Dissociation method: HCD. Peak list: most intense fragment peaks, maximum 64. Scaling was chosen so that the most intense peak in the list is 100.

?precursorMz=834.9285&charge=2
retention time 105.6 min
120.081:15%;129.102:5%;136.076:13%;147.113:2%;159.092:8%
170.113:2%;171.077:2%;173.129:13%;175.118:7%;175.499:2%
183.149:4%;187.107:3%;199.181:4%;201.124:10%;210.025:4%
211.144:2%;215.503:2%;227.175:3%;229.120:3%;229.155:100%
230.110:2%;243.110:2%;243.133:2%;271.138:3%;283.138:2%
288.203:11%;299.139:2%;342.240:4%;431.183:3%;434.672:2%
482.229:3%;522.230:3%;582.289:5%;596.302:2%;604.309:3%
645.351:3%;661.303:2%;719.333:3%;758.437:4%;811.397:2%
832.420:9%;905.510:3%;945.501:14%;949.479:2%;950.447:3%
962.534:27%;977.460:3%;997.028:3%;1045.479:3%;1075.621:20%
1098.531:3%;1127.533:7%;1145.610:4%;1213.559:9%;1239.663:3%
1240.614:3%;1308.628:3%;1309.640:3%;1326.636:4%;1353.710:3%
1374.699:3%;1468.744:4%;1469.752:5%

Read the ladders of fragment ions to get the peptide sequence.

Precursor neutral mass is 1667.842 Da (m/z 834.9285, charge state 2+).

y fragments, read from the C-terminus, starting with one water and one proton (19.018):
y1 175.118: +156.100 = R
y2 288.203: +113.085 = L/I
y(n) 645.351: +357.148 = an unread stretch
y(n) 758.437: +113.086 = L/I
y(n) 905.510: +147.073 = F
y(n) 962.534: +57.024 = G
y(n) 1075.621: +113.087 = L/I
y(n) 1353.710: +278.089 = a mass that would fit D + Y, or F + M, or M + M(+15.99)
y(n) 1468.744: +115.034 = D
Remaining mass between the last y ion and MH+: 200.11 = a mass that would fit L/I + S, or T + V

With a proton (1.007) as the starting point, the b ladder from the N-terminus reads:
b2 201.124: +200.117 = a mass that would fit L/I + S, or T + V
b4 431.183: +230.059 = possibly D + D

Between the cleavages of b 431.183 and y 1353.710, by the precursor mass: 115.04 = D
Between the cleavages of b 431.183 and y 1075.621, by the precursor mass: 163.05 = Y

Sequence with mass gaps: {200.117}DDYLGFL{357.148}LR. Any L could be I.

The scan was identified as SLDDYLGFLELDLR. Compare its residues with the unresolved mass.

200.117 Da is SL, whose residues add up to 200.116.
357.148 Da is ELD, whose residues add up to 357.154.
Its calculated mass is 1667.841 Da, and the precursor gives 1667.842.

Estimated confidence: very high, 99%
Peak annotations: 962.534 is y8, 1075.621 is y9, 120.081 is immonium F, 945.501 is y8-NH3, 173.129 is a2, 136.076 is immonium Y, 288.203 is y2, 201.124 is b2, 175.118 is y1, 1469.752 is y12 iso1, 1468.744 is y12, 758.437 is y6, 905.510 is y7, 1353.710 is y11, 431.183 is b4, 645.351 is y5